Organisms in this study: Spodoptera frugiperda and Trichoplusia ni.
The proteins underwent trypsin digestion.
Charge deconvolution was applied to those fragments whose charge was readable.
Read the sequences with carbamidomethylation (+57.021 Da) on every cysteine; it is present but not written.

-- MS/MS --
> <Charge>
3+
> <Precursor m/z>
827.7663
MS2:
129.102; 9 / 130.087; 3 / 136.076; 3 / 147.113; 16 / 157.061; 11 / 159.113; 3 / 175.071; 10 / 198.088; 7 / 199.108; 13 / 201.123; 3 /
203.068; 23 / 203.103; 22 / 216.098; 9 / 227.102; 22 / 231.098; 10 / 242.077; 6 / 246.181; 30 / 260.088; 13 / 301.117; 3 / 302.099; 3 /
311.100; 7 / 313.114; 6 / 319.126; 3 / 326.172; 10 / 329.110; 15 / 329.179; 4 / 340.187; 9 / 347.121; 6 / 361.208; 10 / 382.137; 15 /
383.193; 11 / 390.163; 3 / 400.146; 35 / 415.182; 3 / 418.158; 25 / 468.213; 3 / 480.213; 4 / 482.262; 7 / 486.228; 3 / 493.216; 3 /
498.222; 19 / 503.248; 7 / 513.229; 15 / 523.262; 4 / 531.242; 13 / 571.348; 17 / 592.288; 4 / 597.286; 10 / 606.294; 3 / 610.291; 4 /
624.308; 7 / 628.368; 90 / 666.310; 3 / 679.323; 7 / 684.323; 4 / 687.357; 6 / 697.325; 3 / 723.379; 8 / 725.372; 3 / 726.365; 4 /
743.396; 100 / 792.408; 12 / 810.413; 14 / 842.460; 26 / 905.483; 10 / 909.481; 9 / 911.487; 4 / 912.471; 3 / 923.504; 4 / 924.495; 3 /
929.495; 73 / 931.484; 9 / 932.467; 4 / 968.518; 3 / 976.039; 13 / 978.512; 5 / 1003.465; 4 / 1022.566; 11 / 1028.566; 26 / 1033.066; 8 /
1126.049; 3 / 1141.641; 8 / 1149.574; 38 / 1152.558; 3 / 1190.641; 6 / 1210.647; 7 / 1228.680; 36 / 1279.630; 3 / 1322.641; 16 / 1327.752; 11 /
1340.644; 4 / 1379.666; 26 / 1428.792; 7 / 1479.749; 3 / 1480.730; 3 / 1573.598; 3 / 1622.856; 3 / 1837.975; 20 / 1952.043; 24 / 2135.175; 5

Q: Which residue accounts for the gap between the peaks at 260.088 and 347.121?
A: That is a gap of 87.033, so it matches serine (S) (residue mass 87.032).

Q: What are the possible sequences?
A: SDGSAILSQGHTVSLVSVN(deam)GPLDVK
How sure: near certain

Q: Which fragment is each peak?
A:
m/z 743.396: y7
m/z 628.368: y6
m/z 929.495: y9
m/z 1228.680: y12
m/z 400.146: b5-H2O
m/z 246.181: y2
m/z 1028.566: y10
m/z 842.460: y8
m/z 418.158: b5
m/z 203.068: b2
m/z 1837.975: y18
m/z 571.348: y5
m/z 1322.641: b14-H2O
m/z 147.113: y1
m/z 513.229: b6-H2O
m/z 329.110: b4-H2O
m/z 260.088: b3
m/z 976.039: y19 2+
m/z 531.242: b6
m/z 1327.752: y13
m/z 383.193: N(deam)GPL internal
m/z 175.071: a2
m/z 326.172: PLD internal
m/z 361.208: y3
m/z 216.098: SQ internal
m/z 129.102: y1-H2O
m/z 1141.641: y11
m/z 503.248: a6
m/z 1428.792: y14
m/z 198.088: SQ-H2O internal
m/z 347.121: b4
m/z 242.077: b3-H2O
m/z 2135.175: y21
m/z 1340.644: b14
m/z 726.365: y7-NH3
m/z 911.487: y9-H2O
m/z 130.087: y1-NH3
m/z 912.471: y9-NH3
m/z 319.126: a4
m/z 201.123: LS internal
m/z 390.163: a5

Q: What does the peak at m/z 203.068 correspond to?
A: The signal at m/z 203.068 is annotated b2: the first 2 residues (SD), charge 1+.

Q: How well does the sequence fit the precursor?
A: Theoretical m/z 827.7659; mass error +0.5 ppm.